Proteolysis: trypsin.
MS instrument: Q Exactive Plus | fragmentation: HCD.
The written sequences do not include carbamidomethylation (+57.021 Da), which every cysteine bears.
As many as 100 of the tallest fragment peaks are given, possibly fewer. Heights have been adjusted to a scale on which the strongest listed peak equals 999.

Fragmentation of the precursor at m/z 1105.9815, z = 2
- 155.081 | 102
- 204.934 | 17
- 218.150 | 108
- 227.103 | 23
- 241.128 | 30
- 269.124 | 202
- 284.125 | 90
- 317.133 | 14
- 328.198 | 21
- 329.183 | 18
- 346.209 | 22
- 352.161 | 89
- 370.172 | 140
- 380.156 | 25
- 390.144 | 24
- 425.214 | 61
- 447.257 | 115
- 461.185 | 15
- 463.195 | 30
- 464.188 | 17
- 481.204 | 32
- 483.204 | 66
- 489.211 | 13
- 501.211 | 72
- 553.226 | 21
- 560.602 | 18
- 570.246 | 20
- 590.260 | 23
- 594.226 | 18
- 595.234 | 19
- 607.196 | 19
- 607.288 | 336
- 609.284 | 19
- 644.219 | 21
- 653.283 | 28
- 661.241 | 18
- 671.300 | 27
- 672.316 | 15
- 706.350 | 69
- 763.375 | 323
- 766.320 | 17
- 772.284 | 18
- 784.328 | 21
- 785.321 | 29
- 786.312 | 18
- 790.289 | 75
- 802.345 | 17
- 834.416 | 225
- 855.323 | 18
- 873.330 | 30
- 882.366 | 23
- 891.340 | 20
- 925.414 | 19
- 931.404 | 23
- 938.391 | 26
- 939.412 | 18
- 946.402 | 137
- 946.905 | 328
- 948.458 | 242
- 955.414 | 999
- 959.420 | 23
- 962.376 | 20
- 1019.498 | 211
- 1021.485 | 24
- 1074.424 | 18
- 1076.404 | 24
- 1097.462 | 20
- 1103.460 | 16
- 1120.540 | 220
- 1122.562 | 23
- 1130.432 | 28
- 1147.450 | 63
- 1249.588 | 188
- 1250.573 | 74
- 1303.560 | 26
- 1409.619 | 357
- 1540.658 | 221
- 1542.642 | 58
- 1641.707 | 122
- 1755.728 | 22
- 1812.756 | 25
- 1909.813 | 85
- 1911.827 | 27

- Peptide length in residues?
  Residues: 21.

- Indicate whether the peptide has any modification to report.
  None.

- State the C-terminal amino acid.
  Lysine, K.

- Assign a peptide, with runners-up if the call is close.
  ATEPGNTMCETANAGVCTQAK
Match confidence: 99%
Also possible: nothing close

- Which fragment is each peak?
  y2 218.150; y3 346.209; y4 447.257; y5 607.288; y6 706.350; y7 763.375; y8 834.416; y9 948.458; y10 1019.498; y11 1120.540; y12 1249.588; y13 1409.619; y14 1540.658; y15 1641.707; y17 1812.756; y18 1909.813; y18^2 955.414; b6 570.246; b7 671.300; b8 802.345; b9 962.376; y3-H2O 328.198; y3-NH3 329.183; y5-NH3 590.260; y18-H2O^2 946.402; y18-NH3^2 946.905; b2-H2O 155.081; b3-H2O 284.125; b6-NH3 553.226; b7-H2O 653.283; b8-H2O 784.328; b8-NH3 785.321; prec-NH3^2 1097.462; internal-EP 227.103; internal-PGN 269.124; internal-PGNT 370.172; internal-CTQ 390.144; internal-CTQA 461.185; internal-VCTQ 489.211; internal-PGNTM 501.211; internal-PGNTMC 661.241

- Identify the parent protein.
  VSP (GL50803_0041472, A8BBQ0, Giardia intestinalis), residues 98 to 118.

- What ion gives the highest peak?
  m/z 955.414 = y18^2; the last 18 residues (PGNTMCETANAGVCTQAK), charge 2+.

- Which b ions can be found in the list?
  b6, b7, b8 and b9.